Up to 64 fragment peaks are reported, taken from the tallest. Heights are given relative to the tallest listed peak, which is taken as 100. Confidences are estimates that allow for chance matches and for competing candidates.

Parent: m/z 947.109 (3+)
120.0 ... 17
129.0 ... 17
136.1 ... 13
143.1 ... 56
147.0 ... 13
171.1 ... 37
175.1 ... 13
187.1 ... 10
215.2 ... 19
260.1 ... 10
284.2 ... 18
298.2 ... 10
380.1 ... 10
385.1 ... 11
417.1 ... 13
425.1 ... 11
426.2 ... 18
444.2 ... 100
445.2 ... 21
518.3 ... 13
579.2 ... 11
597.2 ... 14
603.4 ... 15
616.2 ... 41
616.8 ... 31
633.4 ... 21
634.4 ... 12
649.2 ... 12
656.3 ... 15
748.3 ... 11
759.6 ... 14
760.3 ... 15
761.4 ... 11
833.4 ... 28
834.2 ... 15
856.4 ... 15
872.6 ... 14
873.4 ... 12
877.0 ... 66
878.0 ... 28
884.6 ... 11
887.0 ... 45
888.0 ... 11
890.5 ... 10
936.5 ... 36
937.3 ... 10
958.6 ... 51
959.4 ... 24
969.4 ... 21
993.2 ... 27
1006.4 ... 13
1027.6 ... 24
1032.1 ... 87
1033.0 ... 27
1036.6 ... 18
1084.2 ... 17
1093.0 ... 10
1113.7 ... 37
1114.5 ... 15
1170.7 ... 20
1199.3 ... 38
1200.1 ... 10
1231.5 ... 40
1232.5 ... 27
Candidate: GILTDNYFYSFGDDPKEEVMTLER
Confidence: 99%
Bond coverage: 16 of 23
Species: Drosophila melanogaster
Precursor neutral mass: 2838.305 Da
Order not shown by the fragments: G1-I2, F11-D14, P15-K16, L22-E23
Matched peaks: y17²⁺ (1032.1); y15²⁺ (877.0); a2 (143.1); y16²⁺ (958.6); y10²⁺ (616.2); y10 (1231.5); y18²⁺ (1113.7); b2 (171.1); y14²⁺ (833.4); y10 isotope (1232.5); y19²⁺ (1170.7); b3 (284.2); imm(F) (120.0); b7-NH3 or y13²⁺ (760.3); b6-NH3 (597.2); y1 (175.1); y8 (1006.4); y3 (417.1); y4 (518.3); imm(Y) (136.1); y5 (649.2); b4 (385.1); y6 (748.3); y22³⁺ (890.5)

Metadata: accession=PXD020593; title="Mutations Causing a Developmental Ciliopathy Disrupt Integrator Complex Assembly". Species in the dataset: Drosophila melanogaster and Homo sapiens. The digesting enzyme was trypsin. The peptides were measured on Orbitrap Fusion. Fragment tolerance: 0.5 m/z.